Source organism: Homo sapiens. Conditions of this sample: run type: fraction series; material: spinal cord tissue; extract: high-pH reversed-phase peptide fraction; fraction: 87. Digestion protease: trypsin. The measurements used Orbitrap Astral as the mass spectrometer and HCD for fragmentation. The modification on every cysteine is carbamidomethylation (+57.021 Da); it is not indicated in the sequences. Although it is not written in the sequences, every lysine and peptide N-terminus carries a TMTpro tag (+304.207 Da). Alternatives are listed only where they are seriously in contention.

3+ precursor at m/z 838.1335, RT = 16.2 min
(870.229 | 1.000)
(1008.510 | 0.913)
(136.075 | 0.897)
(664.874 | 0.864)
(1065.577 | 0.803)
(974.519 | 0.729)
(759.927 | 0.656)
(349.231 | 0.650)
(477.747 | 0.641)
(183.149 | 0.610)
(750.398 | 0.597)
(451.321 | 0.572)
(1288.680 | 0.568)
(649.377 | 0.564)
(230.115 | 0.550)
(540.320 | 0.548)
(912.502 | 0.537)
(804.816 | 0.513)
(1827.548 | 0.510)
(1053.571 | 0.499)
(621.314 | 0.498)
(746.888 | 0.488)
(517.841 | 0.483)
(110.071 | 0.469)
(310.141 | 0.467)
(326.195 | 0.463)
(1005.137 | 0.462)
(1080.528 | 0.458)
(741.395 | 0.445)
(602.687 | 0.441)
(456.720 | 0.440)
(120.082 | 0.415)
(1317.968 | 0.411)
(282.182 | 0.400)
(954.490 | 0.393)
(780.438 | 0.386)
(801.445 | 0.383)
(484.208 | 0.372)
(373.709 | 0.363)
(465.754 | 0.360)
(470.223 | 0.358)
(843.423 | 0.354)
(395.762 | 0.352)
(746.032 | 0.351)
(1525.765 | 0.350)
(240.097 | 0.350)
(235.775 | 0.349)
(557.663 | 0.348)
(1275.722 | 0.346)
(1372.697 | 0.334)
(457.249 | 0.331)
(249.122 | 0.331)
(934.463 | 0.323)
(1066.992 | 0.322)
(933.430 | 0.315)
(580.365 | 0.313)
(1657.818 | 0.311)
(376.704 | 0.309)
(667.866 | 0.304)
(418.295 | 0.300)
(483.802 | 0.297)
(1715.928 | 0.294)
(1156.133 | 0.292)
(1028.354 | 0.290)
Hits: {"EMIFEVLAPLAEN[Deamidated]DAIK": 0.40, "anything else": 0.60}
Measured neutral mass: 2511.379 Da
What each peak is:
(870.229 | 1.000) = n/a
(1008.510 | 0.913) = n/a
(136.075 | 0.897) = n/a
(664.874 | 0.864) = y10-18^2
(1065.577 | 0.803) = y7
(974.519 | 0.729) = n/a
(759.927 | 0.656) = n/a
(349.231 | 0.650) = n/a
(477.747 | 0.641) = n/a
(183.149 | 0.610) = n/a
(750.398 | 0.597) = n/a
(451.321 | 0.572) = y1
(1288.680 | 0.568) = n/a
(649.377 | 0.564) = n/a
(230.115 | 0.550) = n/a
(540.320 | 0.548) = n/a
(912.502 | 0.537) = n/a
(804.816 | 0.513) = n/a
(1827.548 | 0.510) = n/a
(1053.571 | 0.499) = b6
(621.314 | 0.498) = n/a
(746.888 | 0.488) = n/a
(517.841 | 0.483) = n/a
(110.071 | 0.469) = n/a
(310.141 | 0.467) = n/a
(326.195 | 0.463) = n/a
(1005.137 | 0.462) = n/a
(1080.528 | 0.458) = n/a
(741.395 | 0.445) = n/a
(602.687 | 0.441) = n/a
(456.720 | 0.440) = n/a
(120.082 | 0.415) = imm F
(1317.968 | 0.411) = n/a
(282.182 | 0.400) = n/a
(954.490 | 0.393) = b5
(780.438 | 0.386) = n/a
(801.445 | 0.383) = n/a
(484.208 | 0.372) = n/a
(373.709 | 0.363) = n/a
(465.754 | 0.360) = n/a
(470.223 | 0.358) = n/a
(843.423 | 0.354) = n/a
(395.762 | 0.352) = n/a
(746.032 | 0.351) = n/a
(1525.765 | 0.350) = n/a
(240.097 | 0.350) = n/a
(235.775 | 0.349) = n/a
(557.663 | 0.348) = n/a
(1275.722 | 0.346) = y9
(1372.697 | 0.334) = n/a
(457.249 | 0.331) = n/a
(249.122 | 0.331) = n/a
(934.463 | 0.323) = n/a
(1066.992 | 0.322) = n/a
(933.430 | 0.315) = n/a
(580.365 | 0.313) = n/a
(1657.818 | 0.311) = n/a
(376.704 | 0.309) = n/a
(667.866 | 0.304) = n/a
(418.295 | 0.300) = n/a
(483.802 | 0.297) = n/a
(1715.928 | 0.294) = n/a
(1156.133 | 0.292) = n/a
(1028.354 | 0.290) = n/a